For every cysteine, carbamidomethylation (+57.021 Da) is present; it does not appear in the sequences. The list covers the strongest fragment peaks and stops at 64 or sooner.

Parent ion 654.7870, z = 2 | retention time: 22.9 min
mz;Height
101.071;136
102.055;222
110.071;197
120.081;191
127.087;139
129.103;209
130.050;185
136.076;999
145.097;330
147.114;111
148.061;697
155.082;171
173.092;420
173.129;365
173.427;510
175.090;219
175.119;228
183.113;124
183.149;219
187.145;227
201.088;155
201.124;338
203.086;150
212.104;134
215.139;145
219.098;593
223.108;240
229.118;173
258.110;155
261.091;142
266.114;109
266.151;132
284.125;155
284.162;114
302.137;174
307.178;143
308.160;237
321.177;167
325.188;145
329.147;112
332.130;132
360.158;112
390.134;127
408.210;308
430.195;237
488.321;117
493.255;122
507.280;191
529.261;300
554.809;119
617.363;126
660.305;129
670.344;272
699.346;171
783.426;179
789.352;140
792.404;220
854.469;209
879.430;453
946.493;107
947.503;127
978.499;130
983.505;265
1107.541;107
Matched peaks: y1 = 148.061, y2 = 219.098, b2 = 173.092, a2 = 145.097, b5 = 529.261, b4 = 430.195, Imm-E = 102.055, y1-H2O = 130.050, b3 = 302.137, b2-H2O = 155.082, y2-H2O = 201.088, b3-H2O = 284.125, b7 = 789.352, Imm-Q = 101.071, b6 = 660.305, internal MEE = 390.134, internal VME = 360.158, internal AEQ = 329.147
Proposed peptide: TAEQVMEEATAE
How sure: near certain
Alternative assignments: none in contention
Chemical formula: C52H85N13O24S
Calculated mass: 1307.5551 Da
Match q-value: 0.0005
Precursor neutral mass: 1307.559 Da
Termini: one end was not made by the enzyme

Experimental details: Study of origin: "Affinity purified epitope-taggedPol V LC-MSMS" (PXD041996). Material from Arabidopsis thaliana was analysed. Sample conditions: strain: T87 cell line; material: cultured cells; genotype: stably expressing 3xFLAG-10xHis-NRPE1 and GFP; extract: anti-FLAG affinity purified Pol V complex; medium: JPL3 medium. Proteins were cut into peptides with trypsin. Instrument: Q Exactive (fragmentation by HCD).